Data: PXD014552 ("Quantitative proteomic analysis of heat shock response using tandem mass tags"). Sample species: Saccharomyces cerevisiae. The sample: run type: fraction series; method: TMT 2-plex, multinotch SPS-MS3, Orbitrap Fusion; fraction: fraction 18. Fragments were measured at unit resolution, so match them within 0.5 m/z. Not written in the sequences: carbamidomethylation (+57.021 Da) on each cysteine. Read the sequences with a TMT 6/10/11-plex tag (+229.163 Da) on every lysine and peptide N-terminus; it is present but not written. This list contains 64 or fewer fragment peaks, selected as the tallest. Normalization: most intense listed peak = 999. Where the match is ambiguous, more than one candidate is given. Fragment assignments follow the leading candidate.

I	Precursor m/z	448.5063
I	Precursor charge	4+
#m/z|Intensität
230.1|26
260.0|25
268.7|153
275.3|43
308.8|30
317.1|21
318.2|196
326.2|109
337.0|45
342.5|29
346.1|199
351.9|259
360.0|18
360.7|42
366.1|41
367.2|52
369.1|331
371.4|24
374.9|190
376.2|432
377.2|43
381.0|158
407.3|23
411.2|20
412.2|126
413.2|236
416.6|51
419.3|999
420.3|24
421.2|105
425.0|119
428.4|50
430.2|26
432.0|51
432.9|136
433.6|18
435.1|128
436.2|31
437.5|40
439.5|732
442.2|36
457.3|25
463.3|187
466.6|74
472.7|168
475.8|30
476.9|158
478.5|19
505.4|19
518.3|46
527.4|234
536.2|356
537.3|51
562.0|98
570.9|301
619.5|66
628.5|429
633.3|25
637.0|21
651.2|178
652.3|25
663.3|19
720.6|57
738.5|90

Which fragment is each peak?
y2++ 268.7, y3++ 326.2, b1+ 367.2, y1+ 376.2, y1+ isotope 377.2, b6+++ 381.0, b3++ 412.2, b7+++ 419.3, b8+++ 472.7, b4++ 476.9, b5++ 527.4, y2+ 536.2, y2+ isotope 537.3, b6-H2O++ 562.0, b6++ 570.9, b7++ 628.5, y3+ 651.2, y3+ isotope 652.3

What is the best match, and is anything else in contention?
HVKETSDCK
ID confidence: 0.99

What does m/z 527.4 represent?
Peak at m/z 527.4, assigned b5++: the first 5 residues (HVKET), charge 2+.

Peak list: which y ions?
y1, y2 and y3.

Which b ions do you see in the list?
b1, b3, b4, b5, b6, b7 and b8.

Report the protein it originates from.
ADP-ribose pyrophosphatase (YSA1, Q01976), residues 37 to 45.